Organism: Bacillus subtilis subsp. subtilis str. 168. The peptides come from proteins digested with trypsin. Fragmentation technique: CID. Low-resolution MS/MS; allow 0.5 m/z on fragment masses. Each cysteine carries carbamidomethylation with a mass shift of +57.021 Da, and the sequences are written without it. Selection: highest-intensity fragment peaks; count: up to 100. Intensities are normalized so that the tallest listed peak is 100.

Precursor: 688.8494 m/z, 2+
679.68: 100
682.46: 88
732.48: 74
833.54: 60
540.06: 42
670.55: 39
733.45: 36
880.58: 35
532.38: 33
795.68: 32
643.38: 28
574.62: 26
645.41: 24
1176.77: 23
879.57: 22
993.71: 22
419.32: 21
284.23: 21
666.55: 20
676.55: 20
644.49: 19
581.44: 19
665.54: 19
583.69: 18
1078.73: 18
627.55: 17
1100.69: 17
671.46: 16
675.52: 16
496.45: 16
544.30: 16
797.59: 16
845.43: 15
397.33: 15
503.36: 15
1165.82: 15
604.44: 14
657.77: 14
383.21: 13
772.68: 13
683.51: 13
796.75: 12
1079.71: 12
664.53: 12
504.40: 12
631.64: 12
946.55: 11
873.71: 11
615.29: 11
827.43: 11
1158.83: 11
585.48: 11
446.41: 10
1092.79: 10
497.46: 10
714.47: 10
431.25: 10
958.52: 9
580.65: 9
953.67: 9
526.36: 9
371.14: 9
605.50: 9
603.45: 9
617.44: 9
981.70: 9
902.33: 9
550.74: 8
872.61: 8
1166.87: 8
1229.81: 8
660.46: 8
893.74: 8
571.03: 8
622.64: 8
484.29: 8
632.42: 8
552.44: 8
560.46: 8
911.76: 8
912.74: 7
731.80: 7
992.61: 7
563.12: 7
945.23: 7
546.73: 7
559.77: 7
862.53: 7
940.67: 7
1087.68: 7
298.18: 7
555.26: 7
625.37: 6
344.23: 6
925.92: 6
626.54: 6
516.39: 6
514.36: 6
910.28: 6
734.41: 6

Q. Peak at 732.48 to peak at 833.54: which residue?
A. Observed 101.06, residue mass 101.05, matched to threonine (T).

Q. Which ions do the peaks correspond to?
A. y3 +EDR at 419.32; y4 +L at 532.38; y6 +SL at 732.48; y7 +T at 833.54; y8 +L at 946.55; y10 +DD at 1176.77; b4 at 431.25; b5 +L at 544.30; b8 +TSL at 845.43; b9 +L at 958.52; b10 +E at 1087.68; y4-H2O at 514.36; b3-H2O at 298.18; b5-H2O at 526.36; b8-H2O at 827.43; b9-H2O at 940.67; a5 at 516.39; y5 or b6 at 645.41; b7-H2O or y6-H2O at 714.47; precursor-H2O++ at 679.68; y6 isotope at 733.45

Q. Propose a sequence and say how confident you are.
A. VTDDLTSLLEDR (prob. 99%)

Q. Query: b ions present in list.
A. b4, b5, b8, b9 and b10.

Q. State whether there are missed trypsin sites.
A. No site was missed.

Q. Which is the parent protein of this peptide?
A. Transcription-repair-coupling factor (mfd, P37474), residues 66 to 77.

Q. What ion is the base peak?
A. It is precursor-H2O++ at m/z 679.68: the whole peptide after loss of water.